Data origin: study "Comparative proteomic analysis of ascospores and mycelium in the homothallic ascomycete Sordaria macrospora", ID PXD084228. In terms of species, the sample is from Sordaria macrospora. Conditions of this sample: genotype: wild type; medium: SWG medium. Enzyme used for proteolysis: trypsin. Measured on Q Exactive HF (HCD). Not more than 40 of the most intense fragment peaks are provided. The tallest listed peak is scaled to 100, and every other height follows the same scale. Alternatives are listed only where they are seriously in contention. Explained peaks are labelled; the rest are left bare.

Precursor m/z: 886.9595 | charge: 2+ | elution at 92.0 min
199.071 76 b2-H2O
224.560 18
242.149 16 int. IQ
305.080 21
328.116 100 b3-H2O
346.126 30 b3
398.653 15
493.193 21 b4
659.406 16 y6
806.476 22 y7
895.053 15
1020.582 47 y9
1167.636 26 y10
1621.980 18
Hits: {"DTEFLFDVFIQTVAK": "90%"}
Mods: none; Theoretical neutral mass: 1771.9033 Da; Share of listed intensity explained: 80%; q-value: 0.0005; From protein: Pyrimidine-specific carbamoyl phosphate synthase-aspartate carbamoyl transferase (SMACR_00930, A0A8S8ZWV7); Location: 395-409; Protein's organism: Sordaria macrospora; Stretches of unproven order: D1-E3, D7-V8, I10-K15